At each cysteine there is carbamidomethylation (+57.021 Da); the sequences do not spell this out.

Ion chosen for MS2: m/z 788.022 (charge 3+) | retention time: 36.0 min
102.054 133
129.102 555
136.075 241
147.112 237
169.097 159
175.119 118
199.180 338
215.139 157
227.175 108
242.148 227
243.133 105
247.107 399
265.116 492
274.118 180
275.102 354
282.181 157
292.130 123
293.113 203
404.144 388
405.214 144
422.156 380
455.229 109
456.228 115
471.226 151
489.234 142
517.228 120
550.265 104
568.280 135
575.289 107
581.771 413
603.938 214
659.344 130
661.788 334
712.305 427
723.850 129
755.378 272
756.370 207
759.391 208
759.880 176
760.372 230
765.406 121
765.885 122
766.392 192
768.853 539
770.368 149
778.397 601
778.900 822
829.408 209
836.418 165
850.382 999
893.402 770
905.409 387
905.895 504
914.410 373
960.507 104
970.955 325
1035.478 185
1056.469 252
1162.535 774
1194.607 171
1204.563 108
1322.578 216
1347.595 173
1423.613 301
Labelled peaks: 850.382 y13^2; 1162.535 y9; 129.102 y1-18; 768.853 y12^2; 905.895 y14-17^2; 265.116 a2; 712.305 y11^2; 581.771 y9^2; 404.144 b3-18; 905.409 y14-18^2; 422.156 b3; 914.410 y14^2; 275.102 b2-18; 661.788 y10^2; 970.955 y15^2; 1423.613 y11; 136.075 immonium Y; 147.112 y1; 242.148 internal-IQ; 1322.578 y10; 293.113 b2; 1035.478 y16^2; 836.418 y6; 215.139 internal-LT; 405.214 internal-IQY; 102.054 a1; 292.130 internal-QY; 517.228 b4-18; 243.133 internal-EI
Possible sequences:
* EYEIQYLTCPNDQKCCLK: 0.99
Formula: C100H156N26O34S3
Calculated mass: 2361.0439 Da
Stretches of unproven order: E1-Y2, P10-D12, Q13-L17

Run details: Experimental condition: run type: standard. The peptide ions were fragmented by HCD. The sample consists of synthetic peptides.